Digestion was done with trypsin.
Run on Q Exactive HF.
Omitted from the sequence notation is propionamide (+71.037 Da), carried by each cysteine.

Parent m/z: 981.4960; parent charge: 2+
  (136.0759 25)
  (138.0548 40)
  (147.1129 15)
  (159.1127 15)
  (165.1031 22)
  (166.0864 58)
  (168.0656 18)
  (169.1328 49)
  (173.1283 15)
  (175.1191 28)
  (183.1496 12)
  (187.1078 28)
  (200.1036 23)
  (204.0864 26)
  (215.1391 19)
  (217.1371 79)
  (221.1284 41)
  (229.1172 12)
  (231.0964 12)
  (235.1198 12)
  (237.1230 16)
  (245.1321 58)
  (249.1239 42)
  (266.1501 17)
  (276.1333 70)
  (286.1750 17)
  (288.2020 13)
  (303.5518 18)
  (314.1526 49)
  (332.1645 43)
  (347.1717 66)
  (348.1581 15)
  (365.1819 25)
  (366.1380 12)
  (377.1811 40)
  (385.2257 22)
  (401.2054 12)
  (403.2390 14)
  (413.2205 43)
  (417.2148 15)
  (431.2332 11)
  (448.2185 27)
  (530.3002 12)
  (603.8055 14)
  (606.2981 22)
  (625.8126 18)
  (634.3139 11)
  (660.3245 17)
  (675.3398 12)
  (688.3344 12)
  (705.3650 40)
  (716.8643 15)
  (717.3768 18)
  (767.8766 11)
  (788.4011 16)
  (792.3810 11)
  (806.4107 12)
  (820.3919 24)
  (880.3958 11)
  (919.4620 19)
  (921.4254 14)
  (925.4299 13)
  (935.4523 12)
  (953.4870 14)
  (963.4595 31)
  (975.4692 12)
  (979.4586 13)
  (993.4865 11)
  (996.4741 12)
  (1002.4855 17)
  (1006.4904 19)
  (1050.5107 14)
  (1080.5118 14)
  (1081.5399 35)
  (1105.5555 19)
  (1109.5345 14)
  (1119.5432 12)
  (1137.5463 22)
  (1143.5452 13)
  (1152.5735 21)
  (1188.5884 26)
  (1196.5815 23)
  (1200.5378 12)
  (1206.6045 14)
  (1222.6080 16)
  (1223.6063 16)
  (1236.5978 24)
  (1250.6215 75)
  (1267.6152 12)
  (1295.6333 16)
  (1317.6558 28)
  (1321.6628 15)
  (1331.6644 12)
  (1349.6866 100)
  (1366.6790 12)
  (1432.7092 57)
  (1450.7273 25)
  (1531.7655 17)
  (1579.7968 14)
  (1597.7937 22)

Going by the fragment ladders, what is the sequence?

Given a precursor m/z of 981.4960 and a charge of 2+, the neutral mass equals 1960.977 Da.

From the C-terminus, the y series, with water plus one proton (19.018) as its origin:
y1 166.0864: +147.0686 = F
y2 237.1230: +71.0366 = A
y3 365.1819: +128.0589 = Q
y 1317.6558: +952.4739 = an unassigned stretch
y 1531.7655: +214.1097 = perhaps D + V (order unknown)
Intact peptide (MH+) less the final y ion: 430.22 = an unassigned stretch

Reading the b ions from the N-terminus, with a proton (1.007) as the start:
b2 245.1321: +244.1248 = perhaps F + P, or L/I + M (order unknown)
b3 332.1645: +87.0324 = S
b4 431.2332: +99.0687 = V
b5 530.3002: +99.0670 = V
b 993.4865: +463.1863 = an unassigned stretch
b 1080.5118: +87.0253 = S
b 1137.5463: +57.0345 = G
b 1250.6215: +113.0752 = L/I
b 1349.6866: +99.0651 = V
b 1450.7273: +101.0407 = T
b 1597.7937: +147.0664 = F
(MH+ - H2O) less the final b ion: 346.18 = an unassigned stretch

Between the cleavages of b 530.3002 and y 1317.6558, by the precursor mass: 115.04 = D
Between the cleavages of b 993.4865 and y 1317.6558, by the precursor mass: 348.15 = an unassigned stretch

What the steps support is [gap 244.1248]SVVD[gap 348.15]SGLVTFQAF; they leave the rest open. Leu and Ile weigh the same, so both are written L.

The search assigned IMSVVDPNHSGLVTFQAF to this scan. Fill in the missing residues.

- IM: calculated 244.125, observed 244.1248
- PNH: calculated 348.155, observed 348.15
Peptide mass: 1960.972 Da (calculated).

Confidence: 99%
Fragment ions:
1349.6866 b13+
217.1371 a2+
1250.6215 b12+
347.1717 y3-H2O+
166.0864 y1+
245.1321 b2+
314.1526 b3-H2O+
413.2205 b4-H2O+
332.1645 b3+
377.1811 int(TFQ)
1317.6558 y12+
448.2185 int(TFQA)
365.1819 y3+
1450.7273 b14+
1597.7937 b15+
606.2981 int(PNHSGL)
1137.5463 b11+
625.8126 b12++
1531.7655 y14+
286.1750 int(SVV)
237.1230 y2+
716.8643 b14-H2O++
417.2148 int(MSVV)
348.1581 y3-NH3+
403.2390 a4+
1579.7968 b15-H2O+
1080.5118 b10+
1109.5345 a11+
975.4692 b9-H2O+
1331.6644 b13-H2O+
675.3398 b13++
530.3002 b5+
401.2054 int(SVVD)
993.4865 b9+
431.2332 b4+